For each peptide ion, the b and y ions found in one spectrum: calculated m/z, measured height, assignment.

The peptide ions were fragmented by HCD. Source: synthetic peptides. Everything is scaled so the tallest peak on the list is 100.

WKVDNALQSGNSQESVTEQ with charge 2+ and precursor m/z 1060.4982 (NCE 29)
147.076/100.0(y1)  276.119/23.0(y2)  315.182/18.0(b2)  377.167/58.0(y3)  414.250/12.0(b3)  476.235/11.0(y4)  529.277/13.0(b4)  563.267/10.0(y5)
607.302/1.0(b11^2)  643.320/7.0(b5)  650.818/2.0(b12^2)  692.310/7.0(y6)  714.847/3.0(b13^2)  779.368/12.0(b14^2)  820.368/4.0(y7)  822.884/10.0(b15^2)
827.441/38.0(b7)  907.400/4.0(y8)  922.942/8.0(b17^2)  955.500/44.0(b8)  987.464/8.0(b18^2)  1042.532/19.0(b9)  1078.465/3.0(y10)  1099.553/5.0(b10)
1165.497/7.0(y11)  1213.596/19.0(b11)  1293.555/6.0(y12)  1300.628/11.0(b12)  1406.639/2.0(y13)  1428.687/15.0(b13)  1557.729/21.0(b14)  1644.761/10.0(b15)
1743.830/28.0(b16)  1844.877/7.0(b17)  1973.920/3.0(b18)

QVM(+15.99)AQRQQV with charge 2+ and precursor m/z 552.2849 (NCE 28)
118.086/5.9(y1)  228.134/43.5(b2)  246.145/10.6(y2)  365.687/5.9(b6^2)  374.203/3.5(y3)  375.170/7.1(b3)  429.716/21.2(b7^2)  438.721/17.7(y7^2)
446.207/9.4(b4)  488.256/5.9(y8^2)  493.745/25.9(b8^2)  530.305/47.1(y4)  658.363/42.4(y5)  729.400/77.6(y6)  858.425/14.1(b7)  876.436/100.0(y7)
975.504/7.1(y8)  986.484/2.4(b8)

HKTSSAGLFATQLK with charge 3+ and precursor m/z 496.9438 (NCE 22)
147.113/6.7(y1)  306.659/6.7(b6^2)  335.169/10.0(b7^2)  354.208/43.3(y6^2)  388.255/3.3(y3)  391.711/76.7(b8^2)  410.750/10.0(y7^2)  465.246/33.3(b9^2)
489.303/36.7(y4)  500.764/13.3(b10^2)  560.340/80.0(y5)  612.310/10.0(b6)  615.317/6.7(b12^2)  669.331/20.0(b7)  671.859/3.3(b13^2)  707.409/100.0(y6)
782.416/26.7(b8)  820.493/6.7(y7)  877.514/10.0(y8)

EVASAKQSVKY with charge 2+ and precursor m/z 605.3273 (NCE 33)
182.081/16.0(y1)  229.118/44.0(b2)  300.155/12.0(b3)  310.176/76.0(y2)  387.187/4.0(b4)  409.245/7.0(y3)  455.753/13.0(y8^2)  491.272/42.0(y9^2)
496.277/15.0(y4)  514.790/23.0(b10^2)  540.806/19.0(y10^2)  586.320/4.0(b6)  624.335/14.0(y5)  714.378/10.0(b7)  752.430/24.0(y6)  801.410/16.0(b8)
823.467/24.0(y7)  900.479/23.0(b9)  910.499/55.0(y8)  981.536/100.0(y9)

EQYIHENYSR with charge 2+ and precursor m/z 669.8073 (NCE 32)
175.119/7.0(y1)  258.108/39.0(b2)  262.151/4.0(y2)  403.183/43.0(y6^2)  421.172/21.0(b3)  425.214/4.0(y3)  459.725/11.0(y7^2)  534.256/2.0(b4)
539.257/19.0(y4)  541.257/19.0(y8^2)  605.286/4.0(y9^2)  668.300/44.0(y5)  671.315/3.0(b5)  800.357/2.0(b6)  805.359/100.0(y6)  914.400/1.0(b7)
918.443/33.0(y7)  1081.506/34.0(y8)

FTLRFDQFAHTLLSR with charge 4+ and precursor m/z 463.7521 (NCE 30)
175.119/9.0(y1)  249.123/8.0(b2)  262.151/2.0(y2)  363.716/12.0(y6^2)  375.235/8.0(y3)  399.235/4.0(y7^2)  454.735/4.0(b7^2)  472.769/6.0(y8^2)
488.319/11.0(y4)  497.600/6.0(y12^3)  535.295/78.0(y13^3)  536.799/6.0(y9^2)  568.978/100.0(y14^3)  589.367/21.0(y5)  594.312/3.0(y10^2)  726.426/8.0(y6)
908.462/4.0(b7)  1126.568/2.0(b9)

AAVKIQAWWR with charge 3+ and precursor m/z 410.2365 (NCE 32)
143.081/25.0(b2)  175.119/23.0(y1)  242.150/6.0(b3)  361.198/29.0(y2)  370.245/4.0(b4)  483.329/3.0(b5)  494.280/36.0(y7^2)  543.814/8.0(y8^2)
547.278/31.0(y3)  579.333/4.0(y9^2)  611.388/3.0(b6)  618.315/43.0(y4)  682.425/1.0(b7)  746.373/78.0(y5)  859.457/100.0(y6)  987.552/16.0(y7)

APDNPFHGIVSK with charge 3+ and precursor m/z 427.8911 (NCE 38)
147.113/45.0(y1)  169.097/14.0(b2)  234.145/100.0(y2)  284.124/4.0(b3)  320.692/25.0(y6^2)  333.213/36.0(y3)  390.177/3.0(b7^2)  394.227/10.0(y7^2)
398.167/7.0(b4)  418.688/2.0(b8^2)  442.753/32.0(y8^2)  446.297/11.0(y4)  499.775/3.0(y9^2)  503.319/66.0(y5)  557.288/4.0(y10^2)  640.378/63.0(y6)
787.446/20.0(y7)  836.369/2.0(b8)  884.499/22.0(y8)  949.453/3.0(b9)  998.542/2.0(y9)  1113.569/2.0(y10)

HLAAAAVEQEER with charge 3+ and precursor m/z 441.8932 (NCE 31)
175.119/27.0(y1)  251.150/19.0(b2)  281.135/1.0(y4^2)  304.162/23.0(y2)  322.187/8.0(b3)  345.656/1.0(y5^2)  393.224/17.0(b4)  395.190/2.0(y6^2)
433.204/23.0(y3)  446.238/1.0(b9^2)  464.262/50.0(b5)  501.746/2.0(y9^2)  510.759/16.0(b10^2)  535.299/100.0(b6)  561.263/48.0(y4)  634.367/16.0(b7)
690.305/66.0(y5)  763.410/2.0(b8)  789.374/9.0(y6)  860.411/1.0(y7)

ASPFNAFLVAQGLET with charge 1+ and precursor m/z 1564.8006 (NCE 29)
249.108/1.0(y2)  256.129/1.0(b3)  419.214/3.0(y4)  517.241/26.0(b5)  547.272/13.0(y5)  588.278/36.0(b6)  618.309/14.0(y6)  735.346/43.0(b7)
848.430/86.0(b8)  947.499/100.0(b9)  977.530/4.0(y9)  1018.536/44.0(b10)  1146.594/20.0(b11)  1203.616/27.0(b12)  1316.700/13.0(b13)  1406.731/11.0(y13)
1445.742/7.0(b14)